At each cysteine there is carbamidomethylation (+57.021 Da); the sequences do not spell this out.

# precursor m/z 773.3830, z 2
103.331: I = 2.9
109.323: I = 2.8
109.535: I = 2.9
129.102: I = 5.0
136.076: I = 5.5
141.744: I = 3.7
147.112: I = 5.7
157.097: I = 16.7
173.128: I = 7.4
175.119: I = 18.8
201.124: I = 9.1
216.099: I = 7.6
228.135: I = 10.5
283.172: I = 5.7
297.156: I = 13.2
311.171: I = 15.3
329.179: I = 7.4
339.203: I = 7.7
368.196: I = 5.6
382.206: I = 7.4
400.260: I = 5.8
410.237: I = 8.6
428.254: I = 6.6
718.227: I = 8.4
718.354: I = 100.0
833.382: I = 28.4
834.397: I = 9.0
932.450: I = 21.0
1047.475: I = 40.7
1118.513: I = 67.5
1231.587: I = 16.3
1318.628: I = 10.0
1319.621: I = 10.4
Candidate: VGASLADVDPMSLDR
Reliability: confident
Modifications: none
Precursor error: +0.6 ppm
Bonds covered: 9 of 14
Neutral mass: 1544.751 Da
Fragment ions: 175.12 y1; 718.35 y6; 833.38 y7; 932.45 y8; 1047.48 y9; 1118.51 y10; 1231.59 y11; 1318.63 y12; 157.10 b2; 228.14 b3; 428.25 b5; 297.16 b4-H2O; 410.24 b5-H2O; 129.10 a2; 173.13 int. SL-CO; 201.12 int. SL; 216.10 int. GAS; 329.18 int. GASL; 1319.62 y12 M+1

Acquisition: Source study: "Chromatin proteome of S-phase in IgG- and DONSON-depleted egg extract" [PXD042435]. This sample is of Xenopus laevis origin. The sample: material: egg extract replicating chromatin; fraction: band 04. The proteins underwent trypsin digestion. For these measurements the instrument was Orbitrap Fusion Lumos.